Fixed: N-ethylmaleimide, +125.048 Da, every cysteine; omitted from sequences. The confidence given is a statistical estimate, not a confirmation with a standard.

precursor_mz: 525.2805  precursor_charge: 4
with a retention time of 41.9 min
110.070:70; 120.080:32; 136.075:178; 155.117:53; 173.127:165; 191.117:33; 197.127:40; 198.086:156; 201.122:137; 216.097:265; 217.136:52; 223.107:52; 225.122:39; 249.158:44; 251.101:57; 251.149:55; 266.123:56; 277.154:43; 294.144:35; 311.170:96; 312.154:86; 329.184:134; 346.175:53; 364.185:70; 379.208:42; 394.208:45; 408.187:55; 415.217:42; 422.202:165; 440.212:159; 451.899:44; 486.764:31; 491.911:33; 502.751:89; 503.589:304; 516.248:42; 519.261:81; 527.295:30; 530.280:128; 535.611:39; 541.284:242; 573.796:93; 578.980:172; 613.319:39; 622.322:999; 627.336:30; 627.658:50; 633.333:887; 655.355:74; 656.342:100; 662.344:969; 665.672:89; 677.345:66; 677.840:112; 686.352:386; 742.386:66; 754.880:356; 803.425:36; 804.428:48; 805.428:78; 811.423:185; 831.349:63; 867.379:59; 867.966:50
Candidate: LSYLLHQPSSSVEGTARPR - 99%
Mods: none; Calculated monoisotopic mass: 2097.0967 Da; Backbone bonds with an ion: 10 of 18; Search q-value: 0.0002; Source protein: BY PROTMAP: gi|472586019|gb|EMS23561.1| alpha/beta hydrolase, N-terminal domain protein [Rhodosporidium toruloides NP11] gi|647395579|emb|CDR37105.1| RHTO0S02e10836g1_1 [Rhodosporidium toruloides] (FGENESH: predicted gene_1.110, A0A0K3C3U6); Protein's organism: Rhodotorula toruloides; Order not shown by the fragments: S11-R19
Ion assignments:
110.070:70 [imm H]; 120.080:32 [?]; 136.075:178 [imm Y]; 155.117:53 [?]; 173.127:165 [a2]; 191.117:33 [?]; 197.127:40 [?]; 198.086:156 [?]; 201.122:137 [b2]; 216.097:265 [?]; 217.136:52 [?]; 223.107:52 [internal-SY-CO]; 225.122:39 [?]; 249.158:44 [internal-YL-CO]; 251.101:57 [internal-SY]; 251.149:55 [internal-LH]; 266.123:56 [internal-HQ]; 277.154:43 [internal-YL]; 294.144:35 [?]; 311.170:96 [?]; 312.154:86 [?]; 329.184:134 [?]; 346.175:53 [b3-H2O]; 364.185:70 [b3]; 379.208:42 [internal-LHQ]; 394.208:45 [?]; 408.187:55 [?]; 415.217:42 [y12+++]; 422.202:165 [?]; 440.212:159 [?]; 451.899:44 [?]; 486.764:31 [y9++]; 491.911:33 [?]; 502.751:89 [?]; 503.589:304 [y14+++]; 516.248:42 [?]; 519.261:81 [?]; 527.295:30 [internal-YLLH]; 530.280:128 [y10++]; 535.611:39 [?]; 541.284:242 [y15+++]; 573.796:93 [y11++]; 578.980:172 [y16+++]; 613.319:39 [y12-H2O++]; 622.322:999 [y12++]; 627.336:30 [?]; 627.658:50 [?]; 633.333:887 [y17+++]; 655.355:74 [?]; 656.342:100 [?]; 662.344:969 [y18+++]; 665.672:89 [?]; 677.345:66 [y13-H2O++]; 677.840:112 [y13-NH3++]; 686.352:386 [y13++]; 742.386:66 [?]; 754.880:356 [y14++]; 803.425:36 [?]; 804.428:48 [?]; 805.428:78 [?]; 811.423:185 [y15++]; 831.349:63 [?]; 867.379:59 [?]; 867.966:50 [y16++]

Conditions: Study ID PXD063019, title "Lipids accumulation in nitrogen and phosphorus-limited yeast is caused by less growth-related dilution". The study's record names Yarrowia lipolytica and Rhodotorula toruloides. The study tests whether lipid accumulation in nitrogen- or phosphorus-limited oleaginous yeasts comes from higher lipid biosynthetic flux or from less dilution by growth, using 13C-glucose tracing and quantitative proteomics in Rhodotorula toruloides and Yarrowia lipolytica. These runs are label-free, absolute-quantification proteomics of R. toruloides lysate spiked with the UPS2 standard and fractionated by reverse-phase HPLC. Conditions of this sample: strain: IFO0880; material: cells; method: label-free data-dependent acquisition, Orbitrap Fusion Lumos. Protease: trypsin. Fragmentation type: HCD.